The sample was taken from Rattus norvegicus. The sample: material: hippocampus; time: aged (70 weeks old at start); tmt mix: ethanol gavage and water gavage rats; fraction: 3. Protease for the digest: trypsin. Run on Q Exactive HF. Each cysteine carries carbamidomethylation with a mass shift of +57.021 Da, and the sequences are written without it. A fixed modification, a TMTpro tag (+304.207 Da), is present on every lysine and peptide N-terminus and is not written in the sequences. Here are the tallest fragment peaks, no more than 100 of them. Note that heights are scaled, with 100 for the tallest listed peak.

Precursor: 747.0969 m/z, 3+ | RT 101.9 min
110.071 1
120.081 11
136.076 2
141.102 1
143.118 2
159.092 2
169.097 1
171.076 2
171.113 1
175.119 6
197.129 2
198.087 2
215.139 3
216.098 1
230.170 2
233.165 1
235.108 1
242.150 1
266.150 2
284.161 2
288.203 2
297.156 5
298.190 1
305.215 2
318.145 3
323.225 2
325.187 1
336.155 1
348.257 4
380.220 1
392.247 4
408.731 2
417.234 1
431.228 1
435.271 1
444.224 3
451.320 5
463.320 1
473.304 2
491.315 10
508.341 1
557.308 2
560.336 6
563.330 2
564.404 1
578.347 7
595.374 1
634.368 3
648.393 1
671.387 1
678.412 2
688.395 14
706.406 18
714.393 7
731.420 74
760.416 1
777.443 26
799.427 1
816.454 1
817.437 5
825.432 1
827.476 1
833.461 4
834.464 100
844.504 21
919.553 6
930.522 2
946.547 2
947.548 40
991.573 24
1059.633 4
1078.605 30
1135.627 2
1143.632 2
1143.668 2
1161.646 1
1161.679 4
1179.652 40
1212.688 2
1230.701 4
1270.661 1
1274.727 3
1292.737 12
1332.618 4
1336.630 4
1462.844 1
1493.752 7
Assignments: 175.119 -> y1 +R | 288.203 -> y2 +L | 435.271 -> y3 +F | 563.330 -> y4 +Q | 634.368 -> y5 +A | 731.420 -> y6 +P | 844.504 -> y7 +I | 991.573 -> y8 +F | 1078.605 -> y9 +S | 1179.652 -> y10 +T | 1292.737 -> y11 +L | 1462.844 -> y13 +GL | 392.247 -> b1 +S | 491.315 -> b2 +V | 578.347 -> b3 +S | 706.406 -> b4 +Q | 777.443 -> b5 +A | 834.464 -> b6 +G | 947.548 -> b7 +L | 1161.679 -> b9 +LT | 714.393 -> y6-NH3 | 827.476 -> y7-NH3 | 1161.646 -> y10-H2O | 1274.727 -> y11-H2O | 473.304 -> b2-H2O | 560.336 -> b3-H2O | 688.395 -> b4-H2O | 760.416 -> b5-NH3 | 816.454 -> b6-H2O | 817.437 -> b6-NH3 | 930.522 -> b7-NH3 | 1143.668 -> b9-H2O | 1230.701 -> b10-H2O | 463.320 -> a2 | 678.412 -> a4 | 919.553 -> a7 | 141.102 -> PA-CO internal | 143.118 -> GL-CO internal | 169.097 -> PA internal | 171.113 -> GL internal | 197.129 -> LT-H2O internal | 198.087 -> SQ-H2O internal | 215.139 -> LT internal | 216.098 -> SQ internal | 235.108 -> SF internal | 242.150 -> AGL internal | 297.156 -> PAQ internal | 318.145 -> TSF-H2O internal | 336.155 -> TSF internal | 444.224 -> PAQF internal | 557.308 -> PAQFL internal | 120.081 -> immonium F | 305.215 -> tag ion
Interpretation: SVSQAGLLTSFIPAQFLR
Probability: 99%
Precursor error: -0.4 ppm
Bonds covered: 17 of 17
Neutral mass: 2238.269 Da